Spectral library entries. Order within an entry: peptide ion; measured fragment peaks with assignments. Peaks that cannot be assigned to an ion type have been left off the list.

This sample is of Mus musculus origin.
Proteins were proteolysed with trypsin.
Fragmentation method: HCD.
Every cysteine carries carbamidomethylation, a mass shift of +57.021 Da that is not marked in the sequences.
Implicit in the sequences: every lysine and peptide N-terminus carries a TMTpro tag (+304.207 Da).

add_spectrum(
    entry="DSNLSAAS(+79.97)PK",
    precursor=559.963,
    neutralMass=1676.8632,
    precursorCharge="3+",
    peaks=[(159.077, 31, "int(SA)"), (274.691, 286, "y2^2"), (305.215, 76, "cleaved tag"), (309.202, 98, "y3-H3PO4^2"), (344.720, 254, "y4-H3PO4^2"), (420.243, 144, "b1"), (423.755, 33, "y6-H3PO4^2"), (451.321, 470, "y1"), (489.264, 31, "b2-H2O"), (507.275, 141, "b2"), (548.374, 475, "y2"), (593.323, 72, "a3"), (603.307, 50, "b3-H2O"), (617.396, 145, "y3-H3PO4"), (621.318, 999, "b3"), (688.433, 263, "y4-H3PO4"), (706.407, 104, "a4"), (734.402, 251, "b4"), (759.470, 75, "y5-H3PO4"), (793.439, 39, "a5"), (803.424, 196, "b5-H2O"), (821.434, 222, "b5"), (846.502, 92, "y6-H3PO4"), (874.461, 59, "b6-H2O"), (892.471, 96, "b6"), (1032.530, 68, "b8-H3PO4")]
)
Confidence: 99%